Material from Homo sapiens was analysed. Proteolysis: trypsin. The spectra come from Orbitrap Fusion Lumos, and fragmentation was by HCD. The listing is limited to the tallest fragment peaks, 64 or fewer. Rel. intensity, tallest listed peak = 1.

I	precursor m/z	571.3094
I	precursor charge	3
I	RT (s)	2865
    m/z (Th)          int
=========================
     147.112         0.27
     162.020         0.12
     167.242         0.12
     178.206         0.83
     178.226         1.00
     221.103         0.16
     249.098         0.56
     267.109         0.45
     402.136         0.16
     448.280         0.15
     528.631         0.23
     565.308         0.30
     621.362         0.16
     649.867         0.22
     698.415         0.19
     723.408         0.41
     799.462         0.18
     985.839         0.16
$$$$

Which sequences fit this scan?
{"EHFGTVK[+114.0429]THLTSLK": "99%"}

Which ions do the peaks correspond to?
147.112 (y1), 448.280 (y4), 698.415 (y6), 799.462 (y7), 621.362 (y10++), 649.867 (y11++), 723.408 (y12++), 267.109 (b2), 249.098 (b2-H2O), 565.308 (precursor-H2O+++)

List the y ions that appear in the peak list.
y1, y4, y6, y7, y10, y11 and y12.

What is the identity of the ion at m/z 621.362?
Identity of m/z 621.362: y10++ - the last 10 residues (TVKTHLTSLK), charge 2+.